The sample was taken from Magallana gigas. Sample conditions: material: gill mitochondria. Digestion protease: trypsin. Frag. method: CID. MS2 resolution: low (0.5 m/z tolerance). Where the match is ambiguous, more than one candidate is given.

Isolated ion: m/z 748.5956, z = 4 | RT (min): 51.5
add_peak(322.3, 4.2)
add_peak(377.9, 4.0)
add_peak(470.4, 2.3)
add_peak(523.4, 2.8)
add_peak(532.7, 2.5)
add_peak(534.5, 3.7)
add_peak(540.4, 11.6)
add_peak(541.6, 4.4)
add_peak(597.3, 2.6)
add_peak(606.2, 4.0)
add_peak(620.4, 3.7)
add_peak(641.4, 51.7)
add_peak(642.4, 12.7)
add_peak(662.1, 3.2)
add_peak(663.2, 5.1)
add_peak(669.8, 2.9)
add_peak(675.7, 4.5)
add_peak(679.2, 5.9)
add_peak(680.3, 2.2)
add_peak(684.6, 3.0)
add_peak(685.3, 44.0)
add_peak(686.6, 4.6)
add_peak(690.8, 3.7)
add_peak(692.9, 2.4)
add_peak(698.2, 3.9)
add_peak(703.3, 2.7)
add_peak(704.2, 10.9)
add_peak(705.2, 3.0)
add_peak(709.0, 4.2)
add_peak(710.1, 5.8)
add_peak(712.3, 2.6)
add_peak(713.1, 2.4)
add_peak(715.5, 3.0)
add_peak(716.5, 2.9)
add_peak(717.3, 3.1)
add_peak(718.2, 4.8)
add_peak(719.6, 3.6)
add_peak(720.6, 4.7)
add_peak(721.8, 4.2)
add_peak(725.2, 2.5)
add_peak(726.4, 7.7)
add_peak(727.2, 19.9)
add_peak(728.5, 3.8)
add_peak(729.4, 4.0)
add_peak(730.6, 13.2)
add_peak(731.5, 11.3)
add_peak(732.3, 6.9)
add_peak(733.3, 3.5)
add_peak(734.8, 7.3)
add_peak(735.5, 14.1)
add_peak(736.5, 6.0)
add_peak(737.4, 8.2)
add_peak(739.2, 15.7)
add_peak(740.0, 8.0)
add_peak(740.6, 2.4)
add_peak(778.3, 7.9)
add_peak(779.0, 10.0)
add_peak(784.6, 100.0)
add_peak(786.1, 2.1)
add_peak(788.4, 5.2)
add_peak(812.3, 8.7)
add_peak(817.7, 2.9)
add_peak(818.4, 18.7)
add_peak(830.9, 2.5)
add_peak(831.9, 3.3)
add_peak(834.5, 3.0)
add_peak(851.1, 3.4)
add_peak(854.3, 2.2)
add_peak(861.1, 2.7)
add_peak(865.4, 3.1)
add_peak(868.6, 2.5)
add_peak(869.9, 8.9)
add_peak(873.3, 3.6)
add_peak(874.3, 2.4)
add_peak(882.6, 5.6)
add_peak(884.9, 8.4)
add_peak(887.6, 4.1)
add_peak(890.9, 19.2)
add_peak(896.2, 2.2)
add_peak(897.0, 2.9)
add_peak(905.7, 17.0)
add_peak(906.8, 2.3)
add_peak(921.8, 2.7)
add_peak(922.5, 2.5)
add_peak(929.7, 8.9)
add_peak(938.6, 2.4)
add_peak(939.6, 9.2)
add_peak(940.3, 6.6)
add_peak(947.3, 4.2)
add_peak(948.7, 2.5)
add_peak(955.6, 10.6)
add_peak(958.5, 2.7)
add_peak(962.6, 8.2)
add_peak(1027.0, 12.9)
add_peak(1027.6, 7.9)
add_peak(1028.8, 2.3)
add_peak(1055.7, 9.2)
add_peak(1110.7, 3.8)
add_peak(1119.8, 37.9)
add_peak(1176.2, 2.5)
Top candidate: ITHADGGSETIELNHSM[Oxidation]NEGQITW[Dioxidation]FR 0.90
Formula: C126H191N37O46S
Calculated monoisotopic mass: 2990.3465 Da
Precursor error: +2.3 ppm
Share of listed intensity explained: 53%
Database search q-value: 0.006
Neutral mass: 2990.353 Da
Fragment assignments: 784.6 [b22³⁺] | 641.4 [y4] | 685.3 [b19³⁺] | 1119.8 [b21²⁺] | 890.9 [y14²⁺ or b24³⁺] | 818.4 [b23³⁺] | 905.7 [b17²⁺] | 739.2 [b8] | 1027.0 [b19²⁺] | 642.4 [y4+i] | 540.4 [y3] | 704.2 [b20³⁺] | 955.6 [y15²⁺] | 1055.7 [b20²⁺] | 939.6 [y7] | 962.6 [b18²⁺] | 737.4 [y5-NH3] | 740.0 [b8+i] | 322.3 [y2] | 868.6 [b9]